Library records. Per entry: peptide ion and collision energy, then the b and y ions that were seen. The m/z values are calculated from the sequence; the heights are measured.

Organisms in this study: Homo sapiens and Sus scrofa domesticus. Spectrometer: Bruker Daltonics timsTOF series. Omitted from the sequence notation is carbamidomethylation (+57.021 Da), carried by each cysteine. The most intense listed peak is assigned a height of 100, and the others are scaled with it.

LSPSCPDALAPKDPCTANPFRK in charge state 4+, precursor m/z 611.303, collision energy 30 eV
(545.777 : 71) y9^2
(547.335 : 64) y4
(603.290 : 100) y10^2
(661.378 : 26) y5
(667.338 : 50) y11^2
(715.864 : 74) y12^2
(732.415 : 54) y6
(751.383 : 46) y13^2
(757.319 : 53) b7
(807.925 : 55) y14^2
(833.463 : 39) y7
(900.957 : 47) y16^2
(949.483 : 60) y17^2
(1029.498 : 67) y18^2
(1090.546 : 43) y9

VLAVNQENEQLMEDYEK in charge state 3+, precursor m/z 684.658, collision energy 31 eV
(284.197 : 51) b3
(439.219 : 30) y3
(497.308 : 79) b5
(554.246 : 53) y4
(625.367 : 63) b6
(683.288 : 100) y5
(814.329 : 79) y6
(868.452 : 85) b8
(927.413 : 48) y7
(1184.514 : 11) y9

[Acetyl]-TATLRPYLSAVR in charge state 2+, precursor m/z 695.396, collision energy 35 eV
(429.234 : 100) b4
(585.336 : 50) b5
(805.457 : 53) y7
(845.452 : 12) b7
(1215.673 : 9) b11

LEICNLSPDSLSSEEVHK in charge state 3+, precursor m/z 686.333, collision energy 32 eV
(243.134 : 73) b2
(284.172 : 85) y2
(356.218 : 71) b3
(383.240 : 70) y3
(408.198 : 63) y7^2
(512.283 : 47) y4
(516.249 : 42) b4
(614.296 : 100) y11^2
(630.292 : 74) b5
(641.325 : 49) y5
(657.812 : 66) y12^2
(728.357 : 39) y6
(743.376 : 70) b6
(771.376 : 97) y14^2
(815.389 : 55) y7
(830.408 : 50) b7
(851.391 : 71) y15^2
(907.933 : 89) y16^2
(955.944 : 58) b17^2
(1015.505 : 56) y9
(1130.532 : 33) y10
(1227.585 : 46) y11
(1242.604 : 69) b11

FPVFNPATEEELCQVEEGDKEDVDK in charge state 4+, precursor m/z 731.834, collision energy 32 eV
(344.197 : 94) b3
(476.235 : 38) y4
(491.265 : 48) b4
(605.308 : 100) b5
(631.791 : 87) y11^2
(773.398 : 9) b7
(775.836 : 62) y13^2
(832.378 : 75) y14^2
(874.446 : 61) b8
(896.899 : 58) y15^2
(961.420 : 97) y16^2
(1003.488 : 45) b9
(1076.465 : 51) y18^2
(1132.531 : 21) b10
(1262.575 : 40) y11

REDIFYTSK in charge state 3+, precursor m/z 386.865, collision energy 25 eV
(234.145 : 21) y2
(335.193 : 38) y3
(401.178 : 100) b3
(498.256 : 21) y4
(514.262 : 59) b4
(645.324 : 23) y5
(661.330 : 12) b5
(824.394 : 15) b6